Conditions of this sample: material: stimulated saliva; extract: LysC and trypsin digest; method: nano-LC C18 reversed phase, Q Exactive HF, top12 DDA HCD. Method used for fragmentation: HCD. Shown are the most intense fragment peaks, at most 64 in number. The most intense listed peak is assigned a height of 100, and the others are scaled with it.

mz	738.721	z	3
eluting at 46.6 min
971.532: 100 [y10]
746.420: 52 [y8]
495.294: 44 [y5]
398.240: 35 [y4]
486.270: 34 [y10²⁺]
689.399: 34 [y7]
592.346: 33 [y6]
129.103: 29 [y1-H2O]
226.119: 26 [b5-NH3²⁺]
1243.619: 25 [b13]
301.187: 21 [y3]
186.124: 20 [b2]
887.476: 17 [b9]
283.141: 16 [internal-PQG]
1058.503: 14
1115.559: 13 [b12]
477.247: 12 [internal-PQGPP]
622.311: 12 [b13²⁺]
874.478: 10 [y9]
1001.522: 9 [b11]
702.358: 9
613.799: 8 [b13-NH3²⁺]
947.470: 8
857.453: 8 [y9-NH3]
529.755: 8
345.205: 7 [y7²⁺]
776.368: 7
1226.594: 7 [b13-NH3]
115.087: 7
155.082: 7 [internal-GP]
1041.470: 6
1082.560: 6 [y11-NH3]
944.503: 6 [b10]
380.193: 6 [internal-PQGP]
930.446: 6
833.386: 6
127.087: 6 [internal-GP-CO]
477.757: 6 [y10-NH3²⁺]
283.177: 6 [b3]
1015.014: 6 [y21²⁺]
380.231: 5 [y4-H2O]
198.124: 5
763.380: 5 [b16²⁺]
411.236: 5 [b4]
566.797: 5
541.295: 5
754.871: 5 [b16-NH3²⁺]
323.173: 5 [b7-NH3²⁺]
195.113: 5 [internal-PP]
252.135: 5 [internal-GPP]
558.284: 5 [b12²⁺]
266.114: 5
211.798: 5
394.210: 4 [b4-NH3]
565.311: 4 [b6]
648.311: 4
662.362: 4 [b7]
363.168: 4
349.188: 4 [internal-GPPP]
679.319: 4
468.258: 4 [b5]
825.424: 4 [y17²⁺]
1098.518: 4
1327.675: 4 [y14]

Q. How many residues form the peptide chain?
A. A total of 23 residues.

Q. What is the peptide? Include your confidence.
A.
- GKPQGPPPQGGNQPQGPPPPPGK (prob. 0.99)

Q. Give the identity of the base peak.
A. The m/z 971.532 peak is y10, meaning the last 10 residues (PQGPPPPPGK), charge 1+.

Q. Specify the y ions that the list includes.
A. y3, y4, y5, y6, y7, y8, y9, y10, y14, y17 and y21.